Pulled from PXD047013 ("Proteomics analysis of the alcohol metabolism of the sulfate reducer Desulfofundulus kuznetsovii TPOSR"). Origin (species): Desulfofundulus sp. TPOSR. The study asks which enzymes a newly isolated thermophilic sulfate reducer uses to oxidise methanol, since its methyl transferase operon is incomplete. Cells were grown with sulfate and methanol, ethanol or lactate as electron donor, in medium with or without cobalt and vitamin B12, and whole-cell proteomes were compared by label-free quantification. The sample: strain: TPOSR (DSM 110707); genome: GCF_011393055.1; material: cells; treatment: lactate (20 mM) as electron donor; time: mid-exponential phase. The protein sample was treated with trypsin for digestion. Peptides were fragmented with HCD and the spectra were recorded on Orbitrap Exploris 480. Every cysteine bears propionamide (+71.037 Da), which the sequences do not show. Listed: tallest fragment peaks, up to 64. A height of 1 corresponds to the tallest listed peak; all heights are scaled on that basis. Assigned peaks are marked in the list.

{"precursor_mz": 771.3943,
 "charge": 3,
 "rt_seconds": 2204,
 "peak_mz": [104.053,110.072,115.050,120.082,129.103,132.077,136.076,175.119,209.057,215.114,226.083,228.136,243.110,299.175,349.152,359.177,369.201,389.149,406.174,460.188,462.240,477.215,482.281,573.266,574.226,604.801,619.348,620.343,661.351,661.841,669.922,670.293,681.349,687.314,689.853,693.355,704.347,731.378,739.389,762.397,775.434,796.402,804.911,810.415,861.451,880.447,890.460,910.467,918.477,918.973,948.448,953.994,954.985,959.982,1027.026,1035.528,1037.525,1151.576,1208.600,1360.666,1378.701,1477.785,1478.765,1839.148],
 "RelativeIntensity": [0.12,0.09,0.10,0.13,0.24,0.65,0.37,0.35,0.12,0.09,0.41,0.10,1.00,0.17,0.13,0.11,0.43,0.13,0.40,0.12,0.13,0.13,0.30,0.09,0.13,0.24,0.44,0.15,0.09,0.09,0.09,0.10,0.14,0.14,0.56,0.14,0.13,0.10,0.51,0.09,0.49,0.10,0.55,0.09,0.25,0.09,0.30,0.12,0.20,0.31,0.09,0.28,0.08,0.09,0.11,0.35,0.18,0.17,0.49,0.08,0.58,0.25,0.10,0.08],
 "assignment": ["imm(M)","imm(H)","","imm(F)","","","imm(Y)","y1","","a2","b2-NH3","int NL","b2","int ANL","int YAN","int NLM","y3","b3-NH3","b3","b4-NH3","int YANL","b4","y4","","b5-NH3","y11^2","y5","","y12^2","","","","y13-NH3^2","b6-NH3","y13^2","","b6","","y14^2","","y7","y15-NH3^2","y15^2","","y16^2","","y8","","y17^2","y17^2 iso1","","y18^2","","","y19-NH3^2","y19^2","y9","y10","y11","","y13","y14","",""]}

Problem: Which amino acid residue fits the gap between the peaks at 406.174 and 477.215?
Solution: Subtraction gives 71.041, which matches the residue mass of alanine (A) (71.037).

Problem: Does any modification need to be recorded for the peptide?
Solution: No.

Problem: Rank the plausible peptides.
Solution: {"NQYANLMVGLGNFDGVHLGHR": 0.90}

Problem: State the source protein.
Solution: Riboflavin biosynthesis protein (SAMN02745219_00311, A0A1M6B508, Desulfofundulus thermosubterraneus), residues 12 to 32.

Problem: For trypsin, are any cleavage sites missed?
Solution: None present.